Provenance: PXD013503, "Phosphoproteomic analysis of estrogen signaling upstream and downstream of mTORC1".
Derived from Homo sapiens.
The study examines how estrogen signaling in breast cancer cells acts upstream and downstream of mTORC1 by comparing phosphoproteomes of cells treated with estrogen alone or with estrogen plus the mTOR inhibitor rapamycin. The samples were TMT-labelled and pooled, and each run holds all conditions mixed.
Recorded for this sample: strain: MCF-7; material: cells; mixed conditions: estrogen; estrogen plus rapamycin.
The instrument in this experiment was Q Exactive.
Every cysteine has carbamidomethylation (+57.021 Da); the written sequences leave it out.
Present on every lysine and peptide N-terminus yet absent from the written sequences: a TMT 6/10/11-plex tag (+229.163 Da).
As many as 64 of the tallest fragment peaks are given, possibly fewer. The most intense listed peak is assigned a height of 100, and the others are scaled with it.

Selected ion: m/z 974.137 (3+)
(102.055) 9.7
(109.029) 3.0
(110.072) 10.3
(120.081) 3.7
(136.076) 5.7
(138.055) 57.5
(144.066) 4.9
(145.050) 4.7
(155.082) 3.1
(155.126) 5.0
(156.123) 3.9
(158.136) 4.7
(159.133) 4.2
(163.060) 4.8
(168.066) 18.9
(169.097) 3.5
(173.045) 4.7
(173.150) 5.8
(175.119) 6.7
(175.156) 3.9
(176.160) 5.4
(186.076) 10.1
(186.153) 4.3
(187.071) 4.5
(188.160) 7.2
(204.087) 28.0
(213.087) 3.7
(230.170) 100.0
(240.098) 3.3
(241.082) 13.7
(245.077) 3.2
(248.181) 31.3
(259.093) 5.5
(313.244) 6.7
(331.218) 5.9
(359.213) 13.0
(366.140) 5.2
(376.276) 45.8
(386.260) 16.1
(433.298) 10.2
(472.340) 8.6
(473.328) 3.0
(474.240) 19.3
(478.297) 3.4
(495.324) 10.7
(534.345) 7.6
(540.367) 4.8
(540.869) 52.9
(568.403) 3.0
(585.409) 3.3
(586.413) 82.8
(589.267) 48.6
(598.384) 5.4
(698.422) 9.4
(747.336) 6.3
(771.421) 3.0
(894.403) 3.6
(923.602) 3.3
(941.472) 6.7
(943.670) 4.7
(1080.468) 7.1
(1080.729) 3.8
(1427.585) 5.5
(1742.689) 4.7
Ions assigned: {"102.055": "imm(E)", "110.072": "imm(H)", "120.081": "imm(F)", "136.076": "imm(Y)", "187.071": "GE internal", "230.170": "tag ion", "245.077": "ED internal", "331.218": "a1", "359.213": "b1", "376.276": "y1", "472.340": "y4²⁺", "474.240": "b2", "495.324": "HK internal", "540.869": "y5²⁺", "568.403": "y3-H2O", "586.413": "y3", "589.267": "b3", "598.384": "y6²⁺", "698.422": "y8²⁺", "747.336": "b5", "894.403": "b6", "941.472": "parent-H3PO4³⁺", "943.670": "y4", "1080.468": "b8", "1080.729": "y5", "1427.585": "b11-H3PO4", "1742.689": "b14-H3PO4"}
Best hit: EDDGTFGEYS[+79.9663]DAEDHKPLK [0.95]
Modifications: phosphorylation on S10 | Chemical formula: C116[13C]12H194N26[15N]3O46P | Matched intensity: 60% | Bonds covered: 12 of 18 | Protein: Neuronal cell adhesion molecule (NRCAM, Q92823) | Order taken from the database: G4-T5, G7-E8, Y9-D11, A12-E13, P17-L18